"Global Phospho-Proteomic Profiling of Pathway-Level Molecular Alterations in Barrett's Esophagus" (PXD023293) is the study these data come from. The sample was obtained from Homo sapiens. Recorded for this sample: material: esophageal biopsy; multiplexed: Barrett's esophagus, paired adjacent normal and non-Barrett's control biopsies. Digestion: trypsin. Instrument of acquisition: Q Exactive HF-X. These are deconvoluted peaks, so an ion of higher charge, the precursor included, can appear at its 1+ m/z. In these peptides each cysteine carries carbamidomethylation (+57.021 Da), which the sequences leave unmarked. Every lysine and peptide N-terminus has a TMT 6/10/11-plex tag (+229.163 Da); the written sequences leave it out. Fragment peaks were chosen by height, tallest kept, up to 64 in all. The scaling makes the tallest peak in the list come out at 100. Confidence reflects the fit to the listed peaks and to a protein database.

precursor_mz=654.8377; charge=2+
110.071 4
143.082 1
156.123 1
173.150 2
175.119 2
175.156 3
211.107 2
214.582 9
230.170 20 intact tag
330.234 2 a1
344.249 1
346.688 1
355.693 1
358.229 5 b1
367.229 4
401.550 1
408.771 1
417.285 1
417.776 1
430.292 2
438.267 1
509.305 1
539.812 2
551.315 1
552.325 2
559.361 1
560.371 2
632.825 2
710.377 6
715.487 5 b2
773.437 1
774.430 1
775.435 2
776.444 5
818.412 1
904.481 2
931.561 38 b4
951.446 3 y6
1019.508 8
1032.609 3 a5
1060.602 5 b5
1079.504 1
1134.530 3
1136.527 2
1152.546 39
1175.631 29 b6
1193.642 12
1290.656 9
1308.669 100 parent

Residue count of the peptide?
Residues: 7.

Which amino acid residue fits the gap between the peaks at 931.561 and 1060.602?
Subtraction gives 129.041, which matches the residue mass of glutamate (E) (129.043).

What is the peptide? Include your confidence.
QKTDEDD
Confidence in the match: 0.90

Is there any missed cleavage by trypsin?
1: after K2.

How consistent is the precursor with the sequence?
Calculated m/z 654.8378 implies an error of -0.2 ppm.